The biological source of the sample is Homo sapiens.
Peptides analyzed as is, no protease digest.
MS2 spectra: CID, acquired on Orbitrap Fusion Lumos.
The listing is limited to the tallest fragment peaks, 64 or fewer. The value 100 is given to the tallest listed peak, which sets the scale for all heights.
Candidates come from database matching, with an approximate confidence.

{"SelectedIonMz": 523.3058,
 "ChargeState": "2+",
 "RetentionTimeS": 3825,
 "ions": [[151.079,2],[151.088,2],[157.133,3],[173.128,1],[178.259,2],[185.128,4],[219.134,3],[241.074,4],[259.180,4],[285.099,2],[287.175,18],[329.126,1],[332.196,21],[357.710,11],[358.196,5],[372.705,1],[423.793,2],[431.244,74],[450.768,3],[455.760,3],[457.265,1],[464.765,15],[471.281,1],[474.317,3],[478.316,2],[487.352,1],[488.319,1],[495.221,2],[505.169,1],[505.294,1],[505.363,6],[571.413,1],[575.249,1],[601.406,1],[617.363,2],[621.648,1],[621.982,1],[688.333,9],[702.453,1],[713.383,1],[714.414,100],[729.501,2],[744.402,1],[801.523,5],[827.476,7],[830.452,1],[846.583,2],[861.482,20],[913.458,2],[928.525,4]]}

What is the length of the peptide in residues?
The peptide is 9 residues long.

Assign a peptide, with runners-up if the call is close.
ALFPERITV, probability 0.99

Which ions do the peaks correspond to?
714.414 -> y6, 431.244 -> y7++, 332.196 -> b3, 861.482 -> y7, 464.765 -> b8++, 357.710 -> y6++, 827.476 -> b7, 185.128 -> b2, 928.525 -> b8, 157.133 -> a2, 219.134 -> y2, 455.760 -> b8-H2O++, 617.363 -> y5, 488.319 -> y4

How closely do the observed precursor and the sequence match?
The calculated m/z comes out at 523.3057, for an error of +0.3 ppm.

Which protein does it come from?
Alpha-tubulin N-acetyltransferase 1 (ATAT1, Q5SQI0), residues 9 to 17.

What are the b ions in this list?
b2, b3, b7 and b8.

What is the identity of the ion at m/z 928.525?
mz=928.525; ion=b8; description=the first 8 residues (ALFPERIT), charge 1+